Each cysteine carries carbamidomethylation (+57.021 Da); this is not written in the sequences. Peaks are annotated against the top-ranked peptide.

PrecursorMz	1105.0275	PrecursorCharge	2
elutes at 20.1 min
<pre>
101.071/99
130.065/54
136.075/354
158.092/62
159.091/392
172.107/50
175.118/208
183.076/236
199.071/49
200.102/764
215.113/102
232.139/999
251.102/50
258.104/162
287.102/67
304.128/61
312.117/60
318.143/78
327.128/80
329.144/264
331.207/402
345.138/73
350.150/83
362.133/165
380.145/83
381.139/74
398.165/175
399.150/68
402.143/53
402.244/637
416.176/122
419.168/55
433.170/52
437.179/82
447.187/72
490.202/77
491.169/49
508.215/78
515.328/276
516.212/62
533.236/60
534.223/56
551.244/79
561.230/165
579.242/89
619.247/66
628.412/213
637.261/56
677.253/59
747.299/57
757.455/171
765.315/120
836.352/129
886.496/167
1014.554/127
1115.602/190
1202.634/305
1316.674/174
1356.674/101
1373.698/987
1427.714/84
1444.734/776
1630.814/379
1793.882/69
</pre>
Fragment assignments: 175.118 y1 | 232.139 y2 | 331.207 y3 | 402.244 y4 | 515.328 y5 | 628.412 y6 | 757.455 y7 | 886.496 y8 | 1014.554 y9 | 1115.602 y10 | 1202.634 y11 | 1316.674 y12 | 1373.698 y13 | 1444.734 y14 | 1630.814 y15 | 1793.882 y16 | 200.102 b2 | 329.144 b3 | 416.176 b4 | 579.242 b5 | 765.315 b6 | 836.352 b7 | 158.092 y1-NH3 | 215.113 y2-NH3 | 1356.674 y13-NH3 | 1427.714 y14-NH3 | 183.076 b2-NH3 | 312.117 b3-NH3 | 398.165 b4-H2O | 399.150 b4-NH3 | 561.230 b5-H2O | 172.107 a2 | 551.244 a5 | 251.102 int. SY | 327.128 int. QES-H2O | 345.138 int. QES | 350.150 int. YW | 362.133 int. ESY-H2O | 380.145 int. ESY | 419.168 int. SYW-H2O | 437.179 int. SYW | 508.215 int. SYWA | 101.071 immonium Q | 136.075 immonium Y | 159.091 immonium W
Sequence: AQESYWAGNSTQEELLAVGR - 0.99
Formula: C95H145N27O34
Calculated mass: 2208.0447 Da
Error: -1.9 ppm
Intensity explained: 89%
Bond coverage: 18 of 19
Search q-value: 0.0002

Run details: Digestion protease: trypsin. Acquired on Q Exactive HF with HCD.